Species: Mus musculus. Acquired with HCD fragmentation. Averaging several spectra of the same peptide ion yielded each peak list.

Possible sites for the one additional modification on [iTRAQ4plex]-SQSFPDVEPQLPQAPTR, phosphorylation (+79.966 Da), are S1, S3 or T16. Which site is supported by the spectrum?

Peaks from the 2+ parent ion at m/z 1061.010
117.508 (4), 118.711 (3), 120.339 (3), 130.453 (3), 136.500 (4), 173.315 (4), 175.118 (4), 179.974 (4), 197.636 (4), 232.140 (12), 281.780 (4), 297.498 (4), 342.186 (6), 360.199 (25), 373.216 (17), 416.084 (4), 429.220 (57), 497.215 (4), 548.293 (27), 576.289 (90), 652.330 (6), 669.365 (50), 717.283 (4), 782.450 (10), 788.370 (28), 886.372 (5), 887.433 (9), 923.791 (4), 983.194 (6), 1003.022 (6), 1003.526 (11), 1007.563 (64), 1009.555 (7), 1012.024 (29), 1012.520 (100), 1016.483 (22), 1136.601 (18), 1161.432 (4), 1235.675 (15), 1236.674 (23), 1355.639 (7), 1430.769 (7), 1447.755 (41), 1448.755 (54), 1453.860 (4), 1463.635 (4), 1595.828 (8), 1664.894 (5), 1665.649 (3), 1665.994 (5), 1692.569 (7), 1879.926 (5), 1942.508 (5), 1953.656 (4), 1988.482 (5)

Checked against b1 at 232.140 and b2 at 360.199: S3 fits, no fit for S1. S3 fits y6 at 669.365, y9 at 1007.563 and y13 at 1447.755; the alternative, T16, fails to. So it is S3: [iTRAQ4plex]-SQS[Phospho]FPDVEPQLPQAPTR.

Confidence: very high, 99%
Identified fragments: y1 175.118, b1 232.140, b2-18 342.186, b2 360.199, y3 373.216, b3-98 429.220, b4-98 576.289, y6 669.365, y7 782.450, b6-98 788.370, b7-98 887.433, y9 1007.563, prec-98^2+ 1012.024, b8-98 1016.483, y10 1136.601, y11 1235.675, y11 13C 1236.674, y13 1447.755, y13 13C 1448.755